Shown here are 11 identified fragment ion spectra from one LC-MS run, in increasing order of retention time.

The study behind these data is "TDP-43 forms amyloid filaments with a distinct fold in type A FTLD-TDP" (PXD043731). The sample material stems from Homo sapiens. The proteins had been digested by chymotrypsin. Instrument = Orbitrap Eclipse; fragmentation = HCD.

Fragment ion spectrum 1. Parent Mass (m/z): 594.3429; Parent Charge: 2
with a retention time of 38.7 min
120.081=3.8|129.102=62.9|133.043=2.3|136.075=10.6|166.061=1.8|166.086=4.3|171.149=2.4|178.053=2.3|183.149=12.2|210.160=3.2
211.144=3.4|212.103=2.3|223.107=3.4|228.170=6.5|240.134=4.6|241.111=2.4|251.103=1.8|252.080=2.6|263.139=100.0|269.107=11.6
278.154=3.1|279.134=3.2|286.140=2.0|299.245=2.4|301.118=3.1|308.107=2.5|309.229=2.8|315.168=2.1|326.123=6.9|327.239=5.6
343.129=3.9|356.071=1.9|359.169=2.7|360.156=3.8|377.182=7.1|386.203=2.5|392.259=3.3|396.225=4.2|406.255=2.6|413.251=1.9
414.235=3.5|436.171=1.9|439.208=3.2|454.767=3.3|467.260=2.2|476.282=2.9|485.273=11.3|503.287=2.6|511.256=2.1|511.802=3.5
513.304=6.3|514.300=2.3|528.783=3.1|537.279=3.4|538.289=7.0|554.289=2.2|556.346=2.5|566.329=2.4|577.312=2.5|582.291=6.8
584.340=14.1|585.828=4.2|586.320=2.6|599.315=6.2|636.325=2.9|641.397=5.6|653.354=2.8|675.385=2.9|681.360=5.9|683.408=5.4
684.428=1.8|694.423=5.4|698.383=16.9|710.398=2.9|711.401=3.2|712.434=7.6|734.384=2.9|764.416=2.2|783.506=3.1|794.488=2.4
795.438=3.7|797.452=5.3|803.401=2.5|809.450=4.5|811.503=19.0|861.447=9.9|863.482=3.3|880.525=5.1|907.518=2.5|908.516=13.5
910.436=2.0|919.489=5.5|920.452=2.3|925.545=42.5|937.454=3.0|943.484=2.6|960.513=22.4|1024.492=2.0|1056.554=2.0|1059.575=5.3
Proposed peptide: KVVGEKAVNPF
Est. probability: 99%
Formula: C55H90N14O15
Theoretical neutral mass: 1186.6710 Da
Precursor mass error: +0.2 ppm
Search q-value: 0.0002
Neutral mass: 1186.671 Da
Assignments: 120.081 imm F, 166.086 y1, 210.160 b2-H2O, 211.144 b2-NH3, 212.103 internal NP, 228.170 b2, 263.139 y2, 286.140 internal VGE, 299.245 a3, 309.229 b3-H2O, 315.168 internal GEK, 327.239 b3, 359.169 y3-H2O, 360.156 y3-NH3, 377.182 y3, 386.203 internal GEKA, 406.255 b8²⁺, 413.251 internal KAVN, 414.235 internal VGEK, 454.767 b9-NH3²⁺, 503.287 b10-NH3²⁺, 511.802 b10²⁺, 513.304 b5, 585.828 prec-NH3²⁺, 641.397 b6, 675.385 y6, 694.423 b7-H2O, 712.434 b7, 783.506 a8, 811.503 b8, 861.447 y8, 908.516 b9-NH3, 925.545 b9, 943.484 y9-NH3, 960.513 y9, 1059.575 y10

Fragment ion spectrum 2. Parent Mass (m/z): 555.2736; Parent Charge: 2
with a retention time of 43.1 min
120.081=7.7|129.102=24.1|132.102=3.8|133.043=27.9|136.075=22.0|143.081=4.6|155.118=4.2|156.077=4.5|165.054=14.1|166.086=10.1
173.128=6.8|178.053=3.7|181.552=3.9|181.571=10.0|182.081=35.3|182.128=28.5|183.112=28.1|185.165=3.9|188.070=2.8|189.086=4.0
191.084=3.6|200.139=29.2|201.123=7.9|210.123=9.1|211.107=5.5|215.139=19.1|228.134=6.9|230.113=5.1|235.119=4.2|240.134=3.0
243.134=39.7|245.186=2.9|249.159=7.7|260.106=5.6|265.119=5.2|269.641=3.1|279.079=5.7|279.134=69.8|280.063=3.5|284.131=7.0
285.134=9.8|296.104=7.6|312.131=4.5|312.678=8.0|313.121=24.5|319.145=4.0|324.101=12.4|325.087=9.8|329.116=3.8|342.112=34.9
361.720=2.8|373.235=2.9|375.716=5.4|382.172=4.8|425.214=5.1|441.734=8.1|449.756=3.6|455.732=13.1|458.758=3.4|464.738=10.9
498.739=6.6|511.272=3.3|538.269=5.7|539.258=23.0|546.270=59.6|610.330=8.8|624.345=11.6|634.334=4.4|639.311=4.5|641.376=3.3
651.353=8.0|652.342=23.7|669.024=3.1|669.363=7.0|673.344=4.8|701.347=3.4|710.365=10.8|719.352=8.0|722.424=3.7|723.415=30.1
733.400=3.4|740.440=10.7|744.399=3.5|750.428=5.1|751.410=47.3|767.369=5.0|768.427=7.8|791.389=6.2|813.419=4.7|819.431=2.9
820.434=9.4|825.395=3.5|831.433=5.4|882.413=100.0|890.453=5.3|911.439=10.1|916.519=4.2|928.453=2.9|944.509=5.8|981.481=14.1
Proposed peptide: QVGDRIVC[Carbamidomethyl]Y
Est. probability: 99%
Formula: C47H76N14O15S
Theoretical neutral mass: 1108.5335 Da
Precursor mass error: -0.8 ppm
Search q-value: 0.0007
Neutral mass: 1108.533 Da
Assignments: 133.043 imm C(cam), 136.075 imm Y, 182.081 y1, 200.139 a2, 210.123 b2-H2O, 211.107 b2-NH3, 228.134 b2, 260.106 internal VC[Carbamidomethyl], 269.641 b5-H2O²⁺, 324.101 y2-H2O, 342.112 y2, 375.716 b7-H2O²⁺, 382.172 b4-H2O, 455.732 b8-H2O²⁺, 464.738 b8²⁺, 538.269 b5-H2O, 539.258 b5-NH3, 546.270 prec-H2O²⁺, 641.376 a6, 651.353 b6-H2O, 652.342 b6-NH3, 669.363 b6, 710.365 y5, 750.428 b7-H2O, 751.410 b7-NH3, 825.395 y6, 882.413 y7, 911.439 b8-NH3, 981.481 y8

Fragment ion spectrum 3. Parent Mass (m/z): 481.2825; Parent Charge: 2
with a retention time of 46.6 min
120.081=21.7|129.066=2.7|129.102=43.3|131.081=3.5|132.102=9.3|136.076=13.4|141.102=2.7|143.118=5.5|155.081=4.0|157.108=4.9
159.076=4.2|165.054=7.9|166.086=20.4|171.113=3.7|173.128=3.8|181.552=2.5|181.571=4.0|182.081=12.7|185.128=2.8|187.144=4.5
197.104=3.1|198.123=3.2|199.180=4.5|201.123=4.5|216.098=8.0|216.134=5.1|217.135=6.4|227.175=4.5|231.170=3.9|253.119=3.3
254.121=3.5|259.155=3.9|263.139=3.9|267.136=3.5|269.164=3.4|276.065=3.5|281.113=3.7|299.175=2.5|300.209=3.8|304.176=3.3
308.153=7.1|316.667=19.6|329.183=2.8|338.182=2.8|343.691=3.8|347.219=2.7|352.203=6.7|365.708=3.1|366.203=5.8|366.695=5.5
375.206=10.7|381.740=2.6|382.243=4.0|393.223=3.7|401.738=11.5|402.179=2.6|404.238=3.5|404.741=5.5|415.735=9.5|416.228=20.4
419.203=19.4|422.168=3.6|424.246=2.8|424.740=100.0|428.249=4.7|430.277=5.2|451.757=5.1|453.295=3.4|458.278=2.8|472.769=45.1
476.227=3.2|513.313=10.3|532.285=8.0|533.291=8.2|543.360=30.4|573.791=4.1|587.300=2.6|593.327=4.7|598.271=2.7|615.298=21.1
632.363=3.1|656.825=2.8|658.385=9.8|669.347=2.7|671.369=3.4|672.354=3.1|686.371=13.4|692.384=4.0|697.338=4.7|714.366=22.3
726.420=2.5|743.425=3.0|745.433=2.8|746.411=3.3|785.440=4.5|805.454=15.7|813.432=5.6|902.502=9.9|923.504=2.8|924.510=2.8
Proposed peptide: RFDGRVVL
Est. probability: 99%
Formula: C43H72N14O11
Theoretical neutral mass: 960.5505 Da
Precursor mass error: -0.1 ppm
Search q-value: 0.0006
Neutral mass: 960.550 Da
Assignments: 120.081 imm F, 132.102 y1, 231.170 y2, 304.176 b2, 308.153 b5-NH3²⁺, 316.667 b5²⁺, 366.203 b6²⁺, 402.179 b3-NH3, 415.735 b7²⁺, 419.203 b3, 472.769 prec-NH3²⁺, 476.227 b4, 543.360 y5, 615.298 b5-NH3, 658.385 y6, 714.366 b6-NH3, 805.454 y7, 813.432 b7-NH3

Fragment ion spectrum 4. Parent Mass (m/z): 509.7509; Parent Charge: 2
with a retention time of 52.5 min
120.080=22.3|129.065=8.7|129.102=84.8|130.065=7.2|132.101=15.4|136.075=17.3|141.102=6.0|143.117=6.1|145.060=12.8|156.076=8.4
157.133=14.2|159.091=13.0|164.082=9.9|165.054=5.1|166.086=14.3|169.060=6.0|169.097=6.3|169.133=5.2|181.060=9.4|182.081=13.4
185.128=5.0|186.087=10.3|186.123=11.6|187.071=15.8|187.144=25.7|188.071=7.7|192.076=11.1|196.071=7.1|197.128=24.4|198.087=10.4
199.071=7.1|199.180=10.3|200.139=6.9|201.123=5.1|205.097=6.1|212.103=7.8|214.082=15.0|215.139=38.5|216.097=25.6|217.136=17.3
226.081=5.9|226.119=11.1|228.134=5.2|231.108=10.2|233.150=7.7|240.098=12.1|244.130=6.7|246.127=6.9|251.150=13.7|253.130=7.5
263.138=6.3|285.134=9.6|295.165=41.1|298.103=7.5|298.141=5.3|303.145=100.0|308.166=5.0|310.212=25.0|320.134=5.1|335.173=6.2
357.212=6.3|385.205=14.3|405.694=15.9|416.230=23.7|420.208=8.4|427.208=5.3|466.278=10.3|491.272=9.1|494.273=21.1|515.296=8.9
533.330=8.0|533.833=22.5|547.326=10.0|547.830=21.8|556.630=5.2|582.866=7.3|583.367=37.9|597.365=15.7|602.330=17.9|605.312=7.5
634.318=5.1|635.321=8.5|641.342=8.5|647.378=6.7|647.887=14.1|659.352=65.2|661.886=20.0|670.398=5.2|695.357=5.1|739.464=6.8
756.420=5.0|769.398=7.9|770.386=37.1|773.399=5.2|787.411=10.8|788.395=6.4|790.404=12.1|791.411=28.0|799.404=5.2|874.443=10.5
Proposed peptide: GSSQGSVIHF
Est. probability: 99%
Formula: C44H67N13O15
Theoretical neutral mass: 1017.4880 Da
Precursor mass error: -0.7 ppm
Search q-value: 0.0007
Neutral mass: 1017.487 Da
Assignments: 120.080 imm F, 145.060 b2, 166.086 y1, 214.082 b3-H2O, 226.119 internal GSV-H2O, 244.130 internal GSV, 285.134 y2-H2O, 303.145 y2, 357.212 internal GSVI, 385.205 y7-H2O²⁺, 416.230 y3, 427.208 b9²⁺, 515.296 y4, 602.330 y5, 641.342 y6-H2O, 659.352 y6, 769.398 y7-H2O, 770.386 y7-NH3, 787.411 y7, 874.443 y8

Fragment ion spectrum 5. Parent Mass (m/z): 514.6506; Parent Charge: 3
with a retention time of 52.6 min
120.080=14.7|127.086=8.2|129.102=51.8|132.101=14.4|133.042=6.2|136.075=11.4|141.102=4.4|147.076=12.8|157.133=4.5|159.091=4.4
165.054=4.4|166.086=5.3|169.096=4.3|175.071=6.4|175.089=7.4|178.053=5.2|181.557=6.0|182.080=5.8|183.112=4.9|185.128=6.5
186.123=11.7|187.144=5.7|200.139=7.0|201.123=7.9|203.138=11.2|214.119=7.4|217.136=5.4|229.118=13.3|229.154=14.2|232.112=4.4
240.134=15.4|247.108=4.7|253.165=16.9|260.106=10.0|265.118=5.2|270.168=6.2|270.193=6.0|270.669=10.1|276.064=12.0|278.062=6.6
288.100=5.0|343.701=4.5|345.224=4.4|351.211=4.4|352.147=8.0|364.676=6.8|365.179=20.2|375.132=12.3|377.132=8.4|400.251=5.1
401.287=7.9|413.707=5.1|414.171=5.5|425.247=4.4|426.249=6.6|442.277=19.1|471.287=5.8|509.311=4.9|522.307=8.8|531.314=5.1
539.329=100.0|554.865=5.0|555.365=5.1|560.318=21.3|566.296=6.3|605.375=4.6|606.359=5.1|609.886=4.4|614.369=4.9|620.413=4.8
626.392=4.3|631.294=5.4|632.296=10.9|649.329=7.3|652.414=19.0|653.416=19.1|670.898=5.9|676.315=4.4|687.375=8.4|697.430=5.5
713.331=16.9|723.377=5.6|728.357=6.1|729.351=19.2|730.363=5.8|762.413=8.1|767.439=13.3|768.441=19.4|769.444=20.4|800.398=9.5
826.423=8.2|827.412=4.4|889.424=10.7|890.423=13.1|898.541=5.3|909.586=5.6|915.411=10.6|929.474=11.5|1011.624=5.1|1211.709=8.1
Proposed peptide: SSQKVRLVIAEKAL
Est. probability: 90%
Formula: C68H124N20O20
Theoretical neutral mass: 1540.9301 Da
Precursor mass error: -0.1 ppm
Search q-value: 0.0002
Neutral mass: 1540.930 Da
Assignments: 132.101 y1, 147.076 a2, 175.071 b2, 185.128 y2-H2O, 203.138 y2, 343.701 b6²⁺, 531.314 y5, 606.359 b11²⁺, 620.413 y11²⁺, 626.392 y6-H2O, 898.541 b8, 1011.624 b9, 1211.709 b11

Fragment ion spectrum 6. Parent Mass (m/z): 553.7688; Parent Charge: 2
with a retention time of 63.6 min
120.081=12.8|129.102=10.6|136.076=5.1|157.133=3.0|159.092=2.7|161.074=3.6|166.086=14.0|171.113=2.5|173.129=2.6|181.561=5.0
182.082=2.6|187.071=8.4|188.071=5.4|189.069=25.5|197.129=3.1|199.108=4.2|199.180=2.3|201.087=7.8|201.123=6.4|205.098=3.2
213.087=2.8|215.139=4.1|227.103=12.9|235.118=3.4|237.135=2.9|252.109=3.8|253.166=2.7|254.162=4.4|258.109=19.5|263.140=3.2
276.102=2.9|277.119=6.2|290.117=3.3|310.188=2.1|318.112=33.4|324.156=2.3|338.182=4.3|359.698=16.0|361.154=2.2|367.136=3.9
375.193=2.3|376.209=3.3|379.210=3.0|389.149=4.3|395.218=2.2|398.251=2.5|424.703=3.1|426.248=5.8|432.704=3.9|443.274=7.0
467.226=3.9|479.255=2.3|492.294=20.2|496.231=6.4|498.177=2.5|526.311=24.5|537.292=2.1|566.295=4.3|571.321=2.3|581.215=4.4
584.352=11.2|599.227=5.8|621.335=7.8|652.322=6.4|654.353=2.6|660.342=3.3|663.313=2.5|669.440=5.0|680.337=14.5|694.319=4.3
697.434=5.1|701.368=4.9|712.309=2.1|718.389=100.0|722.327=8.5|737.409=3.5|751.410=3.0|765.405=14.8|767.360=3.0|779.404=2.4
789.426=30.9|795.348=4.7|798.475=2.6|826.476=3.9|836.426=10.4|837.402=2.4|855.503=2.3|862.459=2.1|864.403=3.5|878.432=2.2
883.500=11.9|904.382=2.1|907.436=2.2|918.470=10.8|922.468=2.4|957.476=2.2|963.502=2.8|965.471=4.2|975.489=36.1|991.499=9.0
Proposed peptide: MGEAPELRGF
Est. probability: 99%
Formula: C48H75N13O15S
Theoretical neutral mass: 1105.5226 Da
Precursor mass error: +0.4 ppm
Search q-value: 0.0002
Neutral mass: 1105.523 Da
Assignments: 120.081 imm F, 161.074 a2, 166.086 y1, 187.071 internal GE, 189.069 b2, 199.108 internal PE-CO, 201.087 internal EA, 205.098 y2-H2O, 227.103 internal PE, 258.109 internal GEA, 290.117 a3, 318.112 b3, 359.698 y6²⁺, 361.154 a4, 379.210 y3, 389.149 b4, 395.218 y7²⁺, 492.294 y4, 621.335 y5, 701.368 y6-NH3, 718.389 y6, 789.426 y7, 918.470 y8, 957.476 y9-H2O, 975.489 y9
Probable second peptide in the scan: VRLSQLEGVNVERY (3+, m/z 554.64): 182.082 y1, 338.182 y2, 467.226 y3, 566.295 y4, 584.352 b5, 680.337 y5, 697.434 b6, 779.404 y6, 826.476 b7, 836.426 y7, 883.500 b8, 965.471 y8

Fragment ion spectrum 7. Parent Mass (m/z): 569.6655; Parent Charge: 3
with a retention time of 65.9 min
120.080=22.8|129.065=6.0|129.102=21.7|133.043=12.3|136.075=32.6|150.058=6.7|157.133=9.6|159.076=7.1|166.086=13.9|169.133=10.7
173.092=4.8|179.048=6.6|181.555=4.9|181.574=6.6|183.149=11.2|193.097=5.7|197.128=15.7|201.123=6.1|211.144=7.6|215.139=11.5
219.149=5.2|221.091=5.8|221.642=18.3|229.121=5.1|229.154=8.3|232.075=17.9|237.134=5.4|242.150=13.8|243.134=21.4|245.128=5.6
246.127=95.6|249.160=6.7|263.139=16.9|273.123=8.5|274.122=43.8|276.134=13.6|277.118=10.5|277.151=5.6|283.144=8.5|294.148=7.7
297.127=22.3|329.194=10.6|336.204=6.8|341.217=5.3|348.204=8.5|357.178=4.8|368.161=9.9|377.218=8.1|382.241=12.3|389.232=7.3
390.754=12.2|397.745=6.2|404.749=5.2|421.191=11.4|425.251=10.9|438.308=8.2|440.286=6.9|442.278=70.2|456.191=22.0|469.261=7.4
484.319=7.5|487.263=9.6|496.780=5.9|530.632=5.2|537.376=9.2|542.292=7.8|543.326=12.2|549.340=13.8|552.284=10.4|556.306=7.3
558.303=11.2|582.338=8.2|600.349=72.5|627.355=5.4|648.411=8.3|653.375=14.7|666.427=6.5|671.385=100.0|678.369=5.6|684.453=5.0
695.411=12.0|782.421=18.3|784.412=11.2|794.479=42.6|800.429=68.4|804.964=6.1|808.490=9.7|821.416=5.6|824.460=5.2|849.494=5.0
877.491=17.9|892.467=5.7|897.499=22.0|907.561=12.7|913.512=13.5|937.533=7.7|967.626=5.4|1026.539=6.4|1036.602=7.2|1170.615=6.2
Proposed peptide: VPIKVEQIEAGTPGRL
Est. probability: 99%
Formula: C76H131N21O23
Theoretical neutral mass: 1705.9727 Da
Precursor mass error: +1.2 ppm
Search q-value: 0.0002
Neutral mass: 1705.975 Da
Assignments: 169.133 a2, 197.128 b2, 211.144 b4-NH3²⁺, 221.642 y4²⁺, 357.178 internal VEQ, 389.232 b7-NH3²⁺, 397.745 b7²⁺, 425.251 y4-NH3, 438.308 b4, 442.278 y4, 537.376 b5, 543.326 y5, 582.338 y6-H2O, 600.349 y6, 648.411 b6-H2O, 653.375 y7-H2O, 666.427 b6, 671.385 y7, 695.411 internal PIKVEQ, 782.421 y8-H2O, 794.479 b7, 800.429 y8, 907.561 b8, 913.512 y9, 1036.602 b9, 1170.615 y11

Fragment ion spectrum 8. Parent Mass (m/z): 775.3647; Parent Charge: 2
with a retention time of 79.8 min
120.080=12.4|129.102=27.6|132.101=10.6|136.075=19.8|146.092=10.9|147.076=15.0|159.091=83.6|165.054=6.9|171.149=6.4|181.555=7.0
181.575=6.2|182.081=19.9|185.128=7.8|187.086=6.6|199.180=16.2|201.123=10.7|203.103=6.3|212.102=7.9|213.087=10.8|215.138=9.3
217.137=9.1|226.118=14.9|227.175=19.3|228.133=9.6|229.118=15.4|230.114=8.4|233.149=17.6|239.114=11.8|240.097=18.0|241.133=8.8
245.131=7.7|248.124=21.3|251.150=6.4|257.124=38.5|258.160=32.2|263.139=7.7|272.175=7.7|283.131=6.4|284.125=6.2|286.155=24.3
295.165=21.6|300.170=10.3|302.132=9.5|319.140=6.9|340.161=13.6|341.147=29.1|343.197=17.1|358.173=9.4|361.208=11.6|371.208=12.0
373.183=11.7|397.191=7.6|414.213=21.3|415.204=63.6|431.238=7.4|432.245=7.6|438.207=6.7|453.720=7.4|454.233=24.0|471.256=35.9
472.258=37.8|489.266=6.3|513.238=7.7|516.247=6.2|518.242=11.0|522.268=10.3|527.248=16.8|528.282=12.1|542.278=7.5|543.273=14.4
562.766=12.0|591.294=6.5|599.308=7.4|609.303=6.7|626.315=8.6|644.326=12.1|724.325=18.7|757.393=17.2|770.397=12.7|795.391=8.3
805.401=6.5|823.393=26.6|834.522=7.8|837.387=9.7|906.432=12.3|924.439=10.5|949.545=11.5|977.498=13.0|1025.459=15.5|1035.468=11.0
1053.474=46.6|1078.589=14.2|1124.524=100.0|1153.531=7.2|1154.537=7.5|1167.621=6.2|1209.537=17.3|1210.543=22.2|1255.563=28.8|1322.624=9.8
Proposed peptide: VGDLHSDVTEAMLY
Est. probability: 99%
Formula: C67H104N16O24S
Theoretical neutral mass: 1548.7130 Da
Precursor mass error: +1.2 ppm
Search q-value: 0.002
Neutral mass: 1548.715 Da
Assignments: 129.102 a2, 136.075 imm Y, 182.081 y1, 284.125 internal SDV-H2O, 295.165 y2, 302.132 internal SDV, 453.720 b9-H2O²⁺, 518.242 b10-H2O²⁺, 522.268 b5, 527.248 b10²⁺, 562.766 b11²⁺, 591.294 b6-H2O, 609.303 b6, 724.325 b7, 823.393 b8, 906.432 b9-H2O, 924.439 b9, 1035.468 b10-H2O, 1053.474 b10, 1124.524 b11, 1255.563 b12

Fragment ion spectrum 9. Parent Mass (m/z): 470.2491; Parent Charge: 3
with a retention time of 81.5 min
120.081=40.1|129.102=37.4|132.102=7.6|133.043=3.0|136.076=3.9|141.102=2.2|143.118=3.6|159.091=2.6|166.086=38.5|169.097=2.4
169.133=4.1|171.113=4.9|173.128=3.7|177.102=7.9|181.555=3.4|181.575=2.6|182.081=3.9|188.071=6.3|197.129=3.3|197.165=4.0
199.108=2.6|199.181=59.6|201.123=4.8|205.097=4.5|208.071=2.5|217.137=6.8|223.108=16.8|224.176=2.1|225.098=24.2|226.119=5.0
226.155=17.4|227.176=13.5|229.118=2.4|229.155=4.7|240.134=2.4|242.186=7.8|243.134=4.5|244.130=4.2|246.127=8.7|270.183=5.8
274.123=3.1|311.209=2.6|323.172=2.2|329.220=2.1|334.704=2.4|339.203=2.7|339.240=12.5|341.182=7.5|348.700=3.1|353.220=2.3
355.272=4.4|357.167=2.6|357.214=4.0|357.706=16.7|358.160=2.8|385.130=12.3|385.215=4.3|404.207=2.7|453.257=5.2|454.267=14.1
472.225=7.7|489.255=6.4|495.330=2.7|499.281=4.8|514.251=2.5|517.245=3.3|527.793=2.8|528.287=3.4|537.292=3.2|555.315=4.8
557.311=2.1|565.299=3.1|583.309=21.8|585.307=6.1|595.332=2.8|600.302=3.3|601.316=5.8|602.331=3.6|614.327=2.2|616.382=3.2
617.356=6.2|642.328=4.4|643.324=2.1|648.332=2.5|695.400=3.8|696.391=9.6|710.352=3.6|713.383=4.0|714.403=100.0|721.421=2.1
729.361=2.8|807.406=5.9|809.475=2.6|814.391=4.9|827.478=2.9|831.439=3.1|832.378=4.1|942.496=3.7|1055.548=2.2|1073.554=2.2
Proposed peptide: IKIC[Carbamidomethyl]SPDKMIGF
Est. probability: 99%
Formula: C63H105N15O17S2
Theoretical neutral mass: 1407.7254 Da
Precursor mass error: +0.0 ppm
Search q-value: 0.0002
Neutral mass: 1407.725 Da
Assignments: 120.081 imm F, 133.043 imm C(cam), 166.086 y1, 169.133 b3-H2O²⁺, 205.097 y2-H2O, 223.108 y2, 224.176 b2-H2O, 242.186 b2, 355.272 b3, 404.207 y7²⁺, 585.307 b5-NH3, 595.332 y5, 602.331 b5, 648.332 y11²⁺, 710.352 y6, 807.406 y7, 942.496 b8, 1055.548 b9-H2O, 1073.554 b9

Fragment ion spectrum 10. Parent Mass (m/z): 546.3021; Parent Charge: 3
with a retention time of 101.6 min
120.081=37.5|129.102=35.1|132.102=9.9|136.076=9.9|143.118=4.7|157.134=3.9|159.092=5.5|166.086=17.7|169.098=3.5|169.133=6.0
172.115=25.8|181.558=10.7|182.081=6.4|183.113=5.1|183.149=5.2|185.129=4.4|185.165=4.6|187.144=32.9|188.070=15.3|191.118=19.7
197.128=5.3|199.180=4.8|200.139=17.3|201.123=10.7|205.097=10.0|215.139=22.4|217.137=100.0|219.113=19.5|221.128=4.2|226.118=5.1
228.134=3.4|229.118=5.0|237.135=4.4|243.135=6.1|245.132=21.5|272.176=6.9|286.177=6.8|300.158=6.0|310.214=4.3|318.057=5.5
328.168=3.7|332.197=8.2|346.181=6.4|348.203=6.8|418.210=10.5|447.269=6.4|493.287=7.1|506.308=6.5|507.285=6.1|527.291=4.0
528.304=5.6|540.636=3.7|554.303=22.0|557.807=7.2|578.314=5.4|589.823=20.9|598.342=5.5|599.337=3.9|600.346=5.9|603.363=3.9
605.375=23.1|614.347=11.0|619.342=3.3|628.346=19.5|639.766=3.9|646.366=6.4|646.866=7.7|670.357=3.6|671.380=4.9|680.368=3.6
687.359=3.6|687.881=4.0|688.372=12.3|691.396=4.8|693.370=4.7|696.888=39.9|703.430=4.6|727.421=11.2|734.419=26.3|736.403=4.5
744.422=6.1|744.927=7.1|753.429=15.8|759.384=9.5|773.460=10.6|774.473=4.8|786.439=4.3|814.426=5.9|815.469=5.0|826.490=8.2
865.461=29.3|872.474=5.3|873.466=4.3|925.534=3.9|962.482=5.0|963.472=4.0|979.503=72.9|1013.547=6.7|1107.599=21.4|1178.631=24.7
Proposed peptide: MLTLAKNMEVRAIF
Est. probability: 99%
Formula: C73H125N19O19S2
Theoretical neutral mass: 1635.8841 Da
Precursor mass error: +0.3 ppm
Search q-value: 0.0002
Neutral mass: 1635.884 Da
Assignments: 120.081 imm F, 157.134 internal LA-CO, 166.086 y1, 185.129 internal LA, 187.144 internal LT-CO, 197.128 internal LT-H2O, 200.139 internal AK, 201.123 internal EV-CO, 215.139 internal LT, 217.137 a2, 229.118 internal EV, 245.132 b2, 286.177 internal TLA, 328.168 b3-H2O, 332.197 y3-H2O, 346.181 b3, 506.308 y4, 554.303 y9²⁺, 589.823 y10²⁺, 605.375 y5, 646.366 y11²⁺, 646.866 y11²⁺ 13C, 687.881 y12-H2O²⁺, 688.372 y12-NH3²⁺, 696.888 y12²⁺, 734.419 y6, 744.422 y13-H2O²⁺, 744.927 y13-H2O²⁺ 13C, 753.429 y13²⁺, 865.461 y7, 962.482 y8-NH3, 979.503 y8, 1107.599 y9, 1178.631 y10

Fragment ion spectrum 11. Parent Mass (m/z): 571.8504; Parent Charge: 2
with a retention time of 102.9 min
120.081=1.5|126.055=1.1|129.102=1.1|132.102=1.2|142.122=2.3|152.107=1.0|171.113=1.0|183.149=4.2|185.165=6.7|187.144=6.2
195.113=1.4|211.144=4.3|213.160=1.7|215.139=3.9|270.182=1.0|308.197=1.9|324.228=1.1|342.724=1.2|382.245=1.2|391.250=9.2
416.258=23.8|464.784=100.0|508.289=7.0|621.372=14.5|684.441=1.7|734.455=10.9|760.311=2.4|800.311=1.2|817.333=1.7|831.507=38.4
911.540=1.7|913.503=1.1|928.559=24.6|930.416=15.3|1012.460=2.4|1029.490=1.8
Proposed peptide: LTPPLLSVRF
Est. probability: 99%
Formula: C55H91N13O13
Theoretical neutral mass: 1141.6859 Da
Precursor mass error: +0.3 ppm
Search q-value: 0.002
Neutral mass: 1141.686 Da
Assignments: 120.081 imm F, 183.149 internal PL-CO, 187.144 a2, 195.113 internal PP, 211.144 internal PL, 215.139 b2, 308.197 internal PPL, 324.228 internal PLL, 416.258 y7²⁺, 464.784 y8²⁺, 508.289 y4, 621.372 y5, 734.455 y6, 831.507 y7, 911.540 y8-NH3, 928.559 y8